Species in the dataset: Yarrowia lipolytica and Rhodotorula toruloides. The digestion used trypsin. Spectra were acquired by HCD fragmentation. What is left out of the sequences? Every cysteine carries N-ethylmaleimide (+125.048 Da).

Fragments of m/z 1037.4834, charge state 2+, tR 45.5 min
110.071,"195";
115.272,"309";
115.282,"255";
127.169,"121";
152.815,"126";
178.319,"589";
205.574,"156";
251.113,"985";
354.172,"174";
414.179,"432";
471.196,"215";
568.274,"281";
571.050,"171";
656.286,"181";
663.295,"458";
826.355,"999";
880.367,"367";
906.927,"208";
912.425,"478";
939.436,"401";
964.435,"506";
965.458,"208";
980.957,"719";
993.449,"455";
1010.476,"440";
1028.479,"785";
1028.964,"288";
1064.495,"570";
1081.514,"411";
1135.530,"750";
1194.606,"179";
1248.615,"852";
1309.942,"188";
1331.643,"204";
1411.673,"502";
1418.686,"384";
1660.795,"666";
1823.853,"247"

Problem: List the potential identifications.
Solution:
1) [Acetyl]-AHYGGGASHLAAIYGSEQDK (prob. 99%)

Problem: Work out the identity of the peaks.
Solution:
  110.071 immonium H
  251.113 b2
  414.179 b3
  471.196 b4
  568.274 b12^2
  656.286 b7
  663.295 y6
  826.355 y7
  880.367 b9
  906.927 b18^2
  912.425 y18^2
  939.436 y8
  964.435 b19^2
  965.458 a10
  980.957 y19^2
  993.449 b10
  1010.476 y9
  1028.479 prec-H2O^2
  1028.964 prec-NH3^2
  1064.495 b11
  1081.514 y10
  1135.530 b12
  1194.606 y11
  1248.615 b13
  1331.643 y12
  1411.673 b14
  1418.686 y13
  1660.795 y17
  1823.853 y18

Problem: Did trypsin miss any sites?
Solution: None.